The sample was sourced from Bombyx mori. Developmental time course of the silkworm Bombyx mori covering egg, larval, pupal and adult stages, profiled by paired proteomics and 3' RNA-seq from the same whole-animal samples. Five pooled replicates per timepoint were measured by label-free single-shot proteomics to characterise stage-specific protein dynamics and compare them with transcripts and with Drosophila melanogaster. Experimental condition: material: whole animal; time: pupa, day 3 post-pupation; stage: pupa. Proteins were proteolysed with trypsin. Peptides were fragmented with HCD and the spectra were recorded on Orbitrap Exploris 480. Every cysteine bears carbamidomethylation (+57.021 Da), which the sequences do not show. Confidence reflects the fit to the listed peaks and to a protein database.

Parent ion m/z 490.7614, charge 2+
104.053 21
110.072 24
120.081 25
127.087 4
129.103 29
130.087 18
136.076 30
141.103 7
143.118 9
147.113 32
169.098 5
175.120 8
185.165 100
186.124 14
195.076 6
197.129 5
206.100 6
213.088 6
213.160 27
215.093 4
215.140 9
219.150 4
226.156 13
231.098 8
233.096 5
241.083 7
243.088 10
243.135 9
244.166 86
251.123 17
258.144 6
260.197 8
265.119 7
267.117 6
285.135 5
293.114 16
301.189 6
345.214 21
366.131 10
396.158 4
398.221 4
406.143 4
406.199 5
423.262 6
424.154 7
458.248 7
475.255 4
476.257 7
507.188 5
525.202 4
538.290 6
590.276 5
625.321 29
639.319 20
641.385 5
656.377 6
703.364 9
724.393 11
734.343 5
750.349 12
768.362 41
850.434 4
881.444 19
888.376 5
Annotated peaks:
147.113 y1+
244.166 y2+
345.214 y3+
476.257 y4+
639.319 y5+
768.362 y6+
881.444 y7+
213.160 b2+
129.103 y1-H2O+
130.087 y1-NH3+
226.156 y2-H2O+
458.248 y4-H2O+
750.349 y6-H2O+
185.165 a2+
215.140 internal-LE-CO
233.096 internal-MT
243.135 internal-LE
265.119 internal-EY-CO
293.114 internal-EY
396.158 internal-YMT
406.143 internal-EYM-H2O
406.199 internal-LEY
424.154 internal-EYM
525.202 internal-EYMT
104.053 Imm-M
136.076 Imm-Y
Proposed sequence: VLEYMTPK
Confidence in the match: 0.99
Molecular formula: C45H73N9O13S
Theoretical neutral mass: 979.5049 Da
Precursor error: +3.5 ppm
Intensity explained: 64%
Bond coverage: 7 of 7
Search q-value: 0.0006
Organism: Bombyx mori
Observed mass: 979.508 Da
Stretches of unproven order: none
Probable co-eluting peptide: EEVSDYLK, 2+, precursor 491.74. Ions: y2+ 260.197, y3+ 423.262, y4+ 538.290, y5+ 625.321, y6+ 724.393